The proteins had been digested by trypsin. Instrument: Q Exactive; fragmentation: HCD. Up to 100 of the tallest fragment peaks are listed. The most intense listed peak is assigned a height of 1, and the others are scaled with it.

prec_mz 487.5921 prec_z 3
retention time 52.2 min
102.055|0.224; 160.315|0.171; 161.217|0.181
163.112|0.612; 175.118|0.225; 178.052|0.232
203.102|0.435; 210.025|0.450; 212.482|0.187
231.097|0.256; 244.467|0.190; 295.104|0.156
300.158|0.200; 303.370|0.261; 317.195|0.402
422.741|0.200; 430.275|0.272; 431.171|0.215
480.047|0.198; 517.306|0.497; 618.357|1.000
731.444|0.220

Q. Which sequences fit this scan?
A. TEEAVEALTSLAAR 99%

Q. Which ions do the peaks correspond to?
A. 618.36 -> y6; 517.31 -> y5; 203.10 -> a2; 317.20 -> y3; 430.28 -> y4; 231.10 -> b2; 175.12 -> y1; 102.06 -> imm E; 731.44 -> y7; 431.17 -> b4

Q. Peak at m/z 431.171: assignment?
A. m/z 431.171 = b4; the first 4 residues (TEEA), charge 1+.